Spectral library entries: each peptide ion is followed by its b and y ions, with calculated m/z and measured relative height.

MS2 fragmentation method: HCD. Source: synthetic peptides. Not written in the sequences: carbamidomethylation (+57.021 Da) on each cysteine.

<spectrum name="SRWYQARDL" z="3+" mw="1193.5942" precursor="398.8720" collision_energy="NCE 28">
<moz>132.102 215.614 244.140 403.230 430.220 474.267 532.257 593.283 602.326</moz>
<int>10 4 32 14 30 100 7 39 42</int>
<annotation>"y1" "b3²⁺" "b2" "y3" "b3" "y4" "b8²⁺" "b4" "y5"</annotation>
</spectrum>

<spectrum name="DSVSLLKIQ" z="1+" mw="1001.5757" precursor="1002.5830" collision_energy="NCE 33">
<moz>147.076 203.066 260.160 302.135 388.255 389.167 501.340 502.251 614.424 615.335 701.456 743.430 800.524 856.514 887.556</moz>
<int>14 13 28 23 100 68 33 54 6 38 8 8 1 73 3</int>
<annotation>"y1" "b2" "y2" "b3" "y3" "b4" "y4" "b5" "y5" "b6" "y6" "b7" "y7" "b8" "y8"</annotation>
</spectrum>

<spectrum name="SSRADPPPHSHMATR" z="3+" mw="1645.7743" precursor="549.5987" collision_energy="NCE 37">
<moz>175.119 307.648 308.155 347.204 356.175 402.210 420.201 468.727 478.244 517.237 565.780 614.289 615.303 702.335 839.394 936.447 1033.500</moz>
<int>4 10 3 3 13 3 12 13 7 100 17 20 14 19 12 22 3</int>
<annotation>"y1" "b6²⁺" "y5²⁺" "y3" "b7²⁺" "b4" "y7²⁺" "y8²⁺" "y4" "b5" "y10²⁺" "b6" "y5" "y6" "y7" "y8" "y9"</annotation>
</spectrum>

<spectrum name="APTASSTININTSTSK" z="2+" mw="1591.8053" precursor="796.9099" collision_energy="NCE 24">
<moz>147.113 169.097 234.145 270.145 335.193 341.182 422.225 428.214 515.246 637.315 750.399 761.391 843.421 864.442 956.505 977.526 1078.574 1165.606 1252.638 1323.675 1424.723</moz>
<int>23 49 25 62 17 65 26 46 20 59 50 80 16 100 23 54 58 70 85 45 49</int>
<annotation>"y1" "b2" "y2" "b3" "y3" "b4" "y4" "b5" "b6" "y6" "y7" "y15²⁺" "b9" "y8" "b10" "y9" "y10" "y11" "y12" "y13" "y14"</annotation>
</spectrum>

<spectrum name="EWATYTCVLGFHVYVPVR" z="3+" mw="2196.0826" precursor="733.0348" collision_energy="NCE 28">
<moz>175.119 274.187 316.129 371.240 387.166 435.253 470.309 488.214 508.787 537.298 593.840 633.372 643.374 651.277 723.390 732.440 773.914 855.445 869.499 905.969 941.488 1016.568 1073.589 1186.673 1285.742 1445.772</moz>
<int>6 1 20 30 6 6 9 4 2 16 15 19 12 1 40 26 100 67 15 47 55 6 22 11 3 1</int>
<annotation>"y1" "y2" "b2" "y3" "b3" "y7²⁺" "y4" "b4" "y8²⁺" "y9²⁺" "y10²⁺" "y5" "y11²⁺" "b5" "y12²⁺" "y6" "y13²⁺" "y14²⁺" "y7" "y15²⁺" "y16²⁺" "y8" "y9" "y10" "y11" "y12"</annotation>
</spectrum>

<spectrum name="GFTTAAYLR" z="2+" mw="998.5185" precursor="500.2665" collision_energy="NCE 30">
<moz>175.119 205.097 288.203 297.174 306.145 347.698 407.193 451.266 471.756 522.303 593.341 694.388 795.436</moz>
<int>16 35 8 1 14 3 2 23 1 70 100 75 63</int>
<annotation>"y1" "b2" "y2" "y5²⁺" "b3" "y6²⁺" "b4" "y3" "y8²⁺" "y4" "y5" "y6" "y7"</annotation>
</spectrum>

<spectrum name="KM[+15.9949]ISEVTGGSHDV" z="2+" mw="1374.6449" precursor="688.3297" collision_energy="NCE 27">
<moz>276.138 370.172 389.222 571.247 572.277 605.296 624.282 629.790 672.295 704.365 771.363 987.438 1100.522 1247.557</moz>
<int>12 27 13 15 50 10 8 100 43 12 25 61 48 37</int>
<annotation>"b2" "y3" "b3" "y6" "b11²⁺" "b5" "y12²⁺" "b12²⁺" "y7" "b6" "y8" "y10" "y11" "y12"</annotation>
</spectrum>

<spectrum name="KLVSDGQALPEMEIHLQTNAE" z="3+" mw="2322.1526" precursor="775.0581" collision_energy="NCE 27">
<moz>148.060 219.098 242.186 333.140 341.255 364.701 400.219 428.287 434.188 456.761 505.287 543.314 562.247 569.809 635.329 675.331 699.850 706.330 728.394 756.392 799.431 812.390 824.922 881.464 912.515 925.474 945.493 996.017 1053.038 1054.516 1088.557 1138.610 1185.557 1411.652</moz>
<int>47 37 2 6 7 11 25 1 10 6 3 9 2 2 2 3 3 24 36 3 100 6 17 12 89 6 27 12 27 4 23 4 4 10</int>
<annotation>"y1" "y2" "b2" "y3" "b3" "b7²⁺" "b8²⁺" "b4" "y4" "b9²⁺" "b10²⁺" "b5" "y5" "b11²⁺" "b12²⁺" "y6" "b13²⁺" "y12²⁺" "b7" "b14²⁺" "b8" "y7" "b15²⁺" "b16²⁺" "b9" "y8" "b17²⁺" "b18²⁺" "b19²⁺" "y9" "b20²⁺" "b11" "y10" "y12"</annotation>
</spectrum>